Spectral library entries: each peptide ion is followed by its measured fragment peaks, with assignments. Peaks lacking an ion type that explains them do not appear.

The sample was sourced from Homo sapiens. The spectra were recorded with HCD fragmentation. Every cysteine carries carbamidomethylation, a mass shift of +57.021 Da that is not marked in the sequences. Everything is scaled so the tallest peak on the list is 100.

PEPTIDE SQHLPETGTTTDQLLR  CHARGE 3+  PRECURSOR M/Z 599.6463
(110.072,45) imm H
(159.077,6) internal TG
(175.120,36) y1
(216.099,13) b2
(223.157,13) internal HL-CO
(251.151,27) internal HL
(288.205,22) y2
(335.148,13) b3-H2O
(353.158,62) b3
(401.291,24) y3
(466.242,67) b4
(529.346,52) y4
(644.377,62) y5
(657.336,7) y12-H2O^2
(692.335,15) b6
(745.423,100) y6
(846.469,45) y7
(850.417,11) b8
(933.452,6) b9-H2O
(1004.540,7) y9
(1105.596,6) y10
Probability correct: 99%